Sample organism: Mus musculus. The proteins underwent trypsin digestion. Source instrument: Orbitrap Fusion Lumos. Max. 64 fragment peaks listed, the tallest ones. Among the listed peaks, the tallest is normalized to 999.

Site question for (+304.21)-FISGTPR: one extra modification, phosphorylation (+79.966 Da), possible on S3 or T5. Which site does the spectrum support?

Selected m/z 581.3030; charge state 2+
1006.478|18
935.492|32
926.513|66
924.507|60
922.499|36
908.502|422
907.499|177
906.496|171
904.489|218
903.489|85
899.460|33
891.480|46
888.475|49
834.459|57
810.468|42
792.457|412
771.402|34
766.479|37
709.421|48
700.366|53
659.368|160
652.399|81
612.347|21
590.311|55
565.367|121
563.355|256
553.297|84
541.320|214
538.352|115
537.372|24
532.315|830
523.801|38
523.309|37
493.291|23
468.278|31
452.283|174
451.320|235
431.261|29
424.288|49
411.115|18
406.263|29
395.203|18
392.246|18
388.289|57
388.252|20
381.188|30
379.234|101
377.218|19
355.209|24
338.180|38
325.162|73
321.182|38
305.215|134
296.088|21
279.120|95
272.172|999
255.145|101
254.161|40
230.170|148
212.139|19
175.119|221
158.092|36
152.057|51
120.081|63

T5 is the modified position, so the peptide reads (+304.21)-FISGT(+79.97)PR. Judged by b3 at 652.399 and b4 at 709.421, the fit is to T5 and not to S3.

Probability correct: 99%
Annotation: 175.119 (y1), 272.172 (y2), 452.283 (b1), 565.367 (b2), 652.399 (b3), 709.421 (b4), 158.092 (y1-NH3), 254.161 (y2-H2O), 255.145 (y2-NH3), 355.209 (y3-H3PO4), 612.347 (y6-H3PO4), 792.457 (b5-H3PO4), 424.288 (a1), 537.372 (a2), 532.315 (prec-H3PO4 2+), 120.081 (immonium F), 305.215 (tag ion)